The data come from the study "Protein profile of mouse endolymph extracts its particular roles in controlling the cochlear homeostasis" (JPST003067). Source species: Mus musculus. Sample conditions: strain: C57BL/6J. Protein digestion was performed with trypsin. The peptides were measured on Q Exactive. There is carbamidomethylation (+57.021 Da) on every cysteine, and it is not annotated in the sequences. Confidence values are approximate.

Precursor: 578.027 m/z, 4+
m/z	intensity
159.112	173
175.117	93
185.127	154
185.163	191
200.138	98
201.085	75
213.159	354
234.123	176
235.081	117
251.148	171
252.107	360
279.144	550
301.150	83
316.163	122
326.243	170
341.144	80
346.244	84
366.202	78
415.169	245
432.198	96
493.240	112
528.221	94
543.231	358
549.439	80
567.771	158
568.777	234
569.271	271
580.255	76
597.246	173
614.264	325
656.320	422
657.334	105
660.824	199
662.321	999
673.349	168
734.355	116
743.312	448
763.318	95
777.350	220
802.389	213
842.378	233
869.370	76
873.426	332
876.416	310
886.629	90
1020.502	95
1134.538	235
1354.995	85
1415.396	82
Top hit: NHYQAEVFSVNFAES[-18.0106]EEAKK
Certainty: toss-up, 40%
Other contenders: NHYQAEVFSVNFAESE[-18.0106]EAKK, long shot, 25%; NHYQAEVFSVNFAESEE[-18.0106]AKK, long shot, 20%
Peak identities (first sequence): 346.244 is y3, 673.349 is y6, 802.389 is y7, 873.426 is y8, 1020.502 is y9, 1134.538 is y10, 567.771 is y10^2+, 660.824 is y12^2+, 734.355 is y13^2+, 252.107 is b2, 415.169 is b3, 543.231 is b4, 614.264 is b5, 743.312 is b6, 842.378 is b7, 656.320 is y6-17, 235.081 is b2-17, 597.246 is b5-17, 200.138 is int(AK), 201.085 is int(AE), 301.150 is int(SVN)